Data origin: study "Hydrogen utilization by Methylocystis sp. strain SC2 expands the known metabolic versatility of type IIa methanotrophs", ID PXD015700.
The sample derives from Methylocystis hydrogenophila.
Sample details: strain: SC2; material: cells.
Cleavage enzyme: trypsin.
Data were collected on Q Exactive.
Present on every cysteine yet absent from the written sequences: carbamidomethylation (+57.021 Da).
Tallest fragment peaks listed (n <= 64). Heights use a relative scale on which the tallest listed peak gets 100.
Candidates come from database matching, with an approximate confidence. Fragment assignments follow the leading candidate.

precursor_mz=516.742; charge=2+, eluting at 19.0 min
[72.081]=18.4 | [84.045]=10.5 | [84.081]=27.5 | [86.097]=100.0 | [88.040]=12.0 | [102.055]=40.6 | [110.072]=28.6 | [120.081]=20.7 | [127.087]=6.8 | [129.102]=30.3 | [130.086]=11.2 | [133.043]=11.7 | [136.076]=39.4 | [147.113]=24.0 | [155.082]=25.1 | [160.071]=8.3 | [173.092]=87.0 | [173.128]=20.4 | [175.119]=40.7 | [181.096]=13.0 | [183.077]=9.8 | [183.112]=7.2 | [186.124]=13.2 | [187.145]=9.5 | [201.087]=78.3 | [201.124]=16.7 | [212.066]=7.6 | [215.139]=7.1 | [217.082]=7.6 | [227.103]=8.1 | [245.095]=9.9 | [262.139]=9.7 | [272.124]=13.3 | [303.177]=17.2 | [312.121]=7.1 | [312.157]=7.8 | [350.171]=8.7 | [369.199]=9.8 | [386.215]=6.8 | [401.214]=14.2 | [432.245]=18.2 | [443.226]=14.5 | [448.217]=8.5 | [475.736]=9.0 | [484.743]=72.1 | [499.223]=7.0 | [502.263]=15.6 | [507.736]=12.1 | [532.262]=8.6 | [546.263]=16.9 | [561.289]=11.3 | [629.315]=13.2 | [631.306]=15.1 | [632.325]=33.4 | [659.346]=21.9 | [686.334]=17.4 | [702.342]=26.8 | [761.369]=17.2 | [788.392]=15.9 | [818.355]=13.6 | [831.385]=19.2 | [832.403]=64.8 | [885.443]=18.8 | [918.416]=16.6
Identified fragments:
175.119  y1
303.177  y2
546.263  y4
659.346  y5
788.392  y6
885.443  y7
443.226  y7(2+)
245.095  b2
181.096  b2-CH4SO
484.743  prec-CH4SO(2+)
507.736  prec-H2O(2+)
84.045  imm. E-H2O
86.097  imm. L/I
102.055  imm. E
Ranking:
- M[+15.9949]PELNEQR, probability 99%
Elemental formula: C41H69N13O16S
Monoisotopic mass: 1031.4706 Da
Matched intensity: 30%
Bond coverage: 6 of 7
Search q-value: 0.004
Order taken from the database: N5-E6